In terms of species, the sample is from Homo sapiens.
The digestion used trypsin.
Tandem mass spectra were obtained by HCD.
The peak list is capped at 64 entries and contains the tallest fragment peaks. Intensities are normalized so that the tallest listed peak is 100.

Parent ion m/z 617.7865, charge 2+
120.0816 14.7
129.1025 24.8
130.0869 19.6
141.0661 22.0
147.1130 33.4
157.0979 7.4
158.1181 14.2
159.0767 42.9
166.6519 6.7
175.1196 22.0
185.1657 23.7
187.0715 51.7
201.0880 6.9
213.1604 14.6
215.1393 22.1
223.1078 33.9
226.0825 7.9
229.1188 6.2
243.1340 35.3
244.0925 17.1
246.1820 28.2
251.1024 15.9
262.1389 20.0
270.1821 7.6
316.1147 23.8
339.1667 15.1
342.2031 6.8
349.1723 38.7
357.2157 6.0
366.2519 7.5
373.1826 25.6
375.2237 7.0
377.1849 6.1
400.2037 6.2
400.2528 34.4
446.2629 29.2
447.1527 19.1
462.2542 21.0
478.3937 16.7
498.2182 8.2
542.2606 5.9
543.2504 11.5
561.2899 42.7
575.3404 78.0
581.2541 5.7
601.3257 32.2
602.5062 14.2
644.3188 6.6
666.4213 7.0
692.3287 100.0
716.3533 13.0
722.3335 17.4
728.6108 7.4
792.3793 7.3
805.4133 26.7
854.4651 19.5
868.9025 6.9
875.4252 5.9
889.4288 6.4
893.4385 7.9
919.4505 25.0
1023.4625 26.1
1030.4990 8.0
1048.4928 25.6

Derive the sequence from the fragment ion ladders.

Given a precursor m/z of 617.7865 and a charge of 2+, the neutral mass equals 1233.558 Da.

We read the y series from the C-terminus, starting from water plus a proton (19.018):
y1 147.1130: +128.0952 = K
y2 246.1820: +99.0690 = V
y3 375.2237: +129.0417 = a mass that would fit E
y4 446.2629: +71.0392 = A
y5 561.2899: +115.0270 = D
y6 692.3287: +131.0388 = M
y7 805.4133: +113.0846 = L/I
y8 919.4505: +114.0372 = N
y9 1048.4928: +129.0423 = E
From the last y ion to the whole peptide (MH+): 186.07 = a mass that would fit W, or A + D, or E + G

b fragments, read from the N-terminus, starting with one proton (1.007):
b 187.0715: +186.0642 = a mass that would fit W, or A + D, or E + G
b 316.1147: +129.0432 = E

Partial sequence: [186.0642 Da]ENLMDA[129.0417 Da]VK. Mass does not tell L from I, so L stands for either.

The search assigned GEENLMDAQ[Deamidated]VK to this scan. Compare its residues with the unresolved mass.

The gap of 186.0642 is GE, calculated 186.064.
The gap of 129.0417 is Q[Deamidated], calculated 129.043.
Its calculated mass is 1233.555 Da, and the precursor gives 1233.558.

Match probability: 0.99
Annotated peaks:
129.1025: y1-H2O
130.0869: y1-NH3
147.1130: y1
159.0767: a2
187.0715: b2
246.1820: y2
316.1147: b3
357.2157: y3-H2O
375.2237: y3
446.2629: y4
447.1527: MDAQ[Deamidated] internal
561.2899: y5
692.3287: y6
805.4133: y7
919.4505: y8
1030.4990: y9-H2O
1048.4928: y9